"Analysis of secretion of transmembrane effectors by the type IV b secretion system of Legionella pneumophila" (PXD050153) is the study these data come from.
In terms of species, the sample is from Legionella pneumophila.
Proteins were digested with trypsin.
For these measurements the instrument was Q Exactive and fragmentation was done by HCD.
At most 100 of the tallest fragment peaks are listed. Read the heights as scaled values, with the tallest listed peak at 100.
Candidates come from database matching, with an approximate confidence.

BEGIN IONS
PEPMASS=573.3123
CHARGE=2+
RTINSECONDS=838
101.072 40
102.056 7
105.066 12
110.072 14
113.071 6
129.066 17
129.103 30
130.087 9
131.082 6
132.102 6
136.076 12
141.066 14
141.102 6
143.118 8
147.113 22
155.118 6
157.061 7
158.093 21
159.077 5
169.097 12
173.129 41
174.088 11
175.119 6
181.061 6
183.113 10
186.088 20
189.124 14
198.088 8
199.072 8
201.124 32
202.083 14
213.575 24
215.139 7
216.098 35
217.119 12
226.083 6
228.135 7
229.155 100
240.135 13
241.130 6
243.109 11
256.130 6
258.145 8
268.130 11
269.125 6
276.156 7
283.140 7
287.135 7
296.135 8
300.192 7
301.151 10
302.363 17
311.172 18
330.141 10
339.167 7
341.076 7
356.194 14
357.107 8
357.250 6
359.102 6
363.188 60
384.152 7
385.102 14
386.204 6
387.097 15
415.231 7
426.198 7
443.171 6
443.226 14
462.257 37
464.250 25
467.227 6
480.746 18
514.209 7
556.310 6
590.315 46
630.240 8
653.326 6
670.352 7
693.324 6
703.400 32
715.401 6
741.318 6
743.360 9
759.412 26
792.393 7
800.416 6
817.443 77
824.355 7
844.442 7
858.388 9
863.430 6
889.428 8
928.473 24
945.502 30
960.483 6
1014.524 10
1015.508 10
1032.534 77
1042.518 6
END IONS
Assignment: ISQNIQVSEK (prob. 99%)
Formula: C48H84N14O18; Calculated mass: 1144.6088 Da; Share of listed intensity explained: 52%; Cleavages seen: 9 of 9; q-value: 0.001
What each peak is: 101.072 is imm(Q), 102.056 is imm(E), 129.103 is y1-H2O, 130.087 is y1-NH3, 147.113 is y1, 173.129 is a2, 183.113 is b2-H2O, 198.088 is int SQ-H2O, 201.124 is b2, 216.098 is int SQ, 228.135 is int NI, 243.109 is int QN, 258.145 is y2-H2O, 276.156 is y2, 311.172 is b3-H2O, 330.141 is int SQN, 356.194 is int QNI, 363.188 is y3, 415.231 is a4, 426.198 is b4-NH3, 443.226 is b4, 462.257 is y4, 464.250 is y8-H2O++, 556.310 is b5, 590.315 is y5, 703.400 is y6, 800.416 is y7-NH3, 817.443 is y7, 928.473 is y8-NH3, 945.502 is y8, 1014.524 is y9-H2O, 1015.508 is y9-NH3, 1032.534 is y9